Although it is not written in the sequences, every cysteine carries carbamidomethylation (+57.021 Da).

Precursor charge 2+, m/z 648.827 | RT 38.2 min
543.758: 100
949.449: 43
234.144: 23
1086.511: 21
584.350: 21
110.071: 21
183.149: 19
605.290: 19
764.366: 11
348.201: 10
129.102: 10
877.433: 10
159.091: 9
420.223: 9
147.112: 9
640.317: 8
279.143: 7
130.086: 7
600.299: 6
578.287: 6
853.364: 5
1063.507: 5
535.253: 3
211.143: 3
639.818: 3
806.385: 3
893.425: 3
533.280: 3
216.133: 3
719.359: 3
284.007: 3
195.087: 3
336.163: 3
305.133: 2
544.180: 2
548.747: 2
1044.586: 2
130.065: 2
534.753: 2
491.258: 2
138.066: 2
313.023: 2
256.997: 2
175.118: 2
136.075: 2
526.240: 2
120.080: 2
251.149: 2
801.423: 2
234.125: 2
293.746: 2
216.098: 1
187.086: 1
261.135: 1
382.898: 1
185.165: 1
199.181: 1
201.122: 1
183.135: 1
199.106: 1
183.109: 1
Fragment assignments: y1 +K at 147.11 | y2 +S at 234.14 | y3 +W at 420.22 | y4 +A at 491.26 | y5 +S at 578.29 | y6 +W at 764.37 | y8 +GQ at 949.45 | y9 +H at 1086.51 | y9²⁺ at 543.76 | y10²⁺ +I at 600.30 | b2 +PI at 211.14 | b3 +H at 348.20 | b5 +GQ at 533.28 | b6 +W at 719.36 | b7 +S at 806.39 | b8 +A at 877.43 | b9 +W at 1063.51 | y1-H2O at 129.10 | y1-NH3 at 130.09 | y2-H2O at 216.13 | y9-H2O²⁺ at 534.75 | a2 at 183.15 | p-H2O²⁺ at 639.82 | p-NH3²⁺ at 640.32 | HG internal at 195.09 | IH internal at 251.15 | imm. H at 110.07 | imm. W at 159.09
Possible peptides:
- PIHGQWSAWSK [0.99]
Elemental formula: C61H85N17O15 | Theoretical neutral mass: 1295.6411 Da | Matched intensity: 77% | Source protein: A disintegrin and metalloproteinase with thrombospondin motifs 18 (ADAMTS18, Q8TE60) | Neutral mass: 1295.639 Da

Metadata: The sample is from Homo sapiens. The proteins were cleaved with trypsin. Peptide fragmentation: HCD.